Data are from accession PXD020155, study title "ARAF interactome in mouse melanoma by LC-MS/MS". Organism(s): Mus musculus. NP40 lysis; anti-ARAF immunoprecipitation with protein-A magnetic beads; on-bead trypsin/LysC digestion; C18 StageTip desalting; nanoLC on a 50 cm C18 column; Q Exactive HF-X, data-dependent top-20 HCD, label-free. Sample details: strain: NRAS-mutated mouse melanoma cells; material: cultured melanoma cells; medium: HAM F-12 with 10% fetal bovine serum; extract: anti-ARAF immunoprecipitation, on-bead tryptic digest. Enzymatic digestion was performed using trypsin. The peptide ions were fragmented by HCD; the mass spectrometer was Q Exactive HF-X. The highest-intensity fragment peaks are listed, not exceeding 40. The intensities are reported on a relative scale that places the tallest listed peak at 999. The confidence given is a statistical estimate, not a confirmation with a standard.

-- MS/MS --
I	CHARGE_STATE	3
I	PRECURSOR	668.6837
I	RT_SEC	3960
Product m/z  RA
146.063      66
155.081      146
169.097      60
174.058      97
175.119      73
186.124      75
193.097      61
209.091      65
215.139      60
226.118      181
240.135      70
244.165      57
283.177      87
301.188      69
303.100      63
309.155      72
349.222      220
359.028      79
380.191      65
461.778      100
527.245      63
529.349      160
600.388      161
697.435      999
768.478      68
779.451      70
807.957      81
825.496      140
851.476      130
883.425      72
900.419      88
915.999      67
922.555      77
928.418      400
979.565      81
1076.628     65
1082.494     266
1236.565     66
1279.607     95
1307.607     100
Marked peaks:
mz,ion
175.12,y1 +R
529.35,y5
600.39,y6 +A
697.44,y7 +P
349.22,y7²⁺
768.48,y8 +A
825.50,y9 +G
922.56,y10 +P
461.78,y10²⁺
979.57,y11 +G
1076.63,y12 +P
779.45,y16²⁺
807.96,y17²⁺ +G
851.48,y18²⁺ +S
916.00,y19²⁺ +E
174.06,b1 +(ac)-M
303.10,b2 +E
928.42,b8
1082.49,b10 +PG
1236.57,b12 +PG
1307.61,b13 +A
146.06,a1
1279.61,a13
155.08,int. GP
169.10,int. AP
226.12,int. PGA
240.14,int. APA
309.16,int. PGPG
380.19,int. PGPGA
Interpretation: (ac)-MESGPRVEPGPGAPAAVLAR, probability 99%
PTMs: acetylation on the N-terminus; Calculated mass: 2003.0258 Da; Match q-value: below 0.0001; Source protein: MAP7 domain-containing protein 1 (Map7d1, A2AJI0); Protein's organism: Mus musculus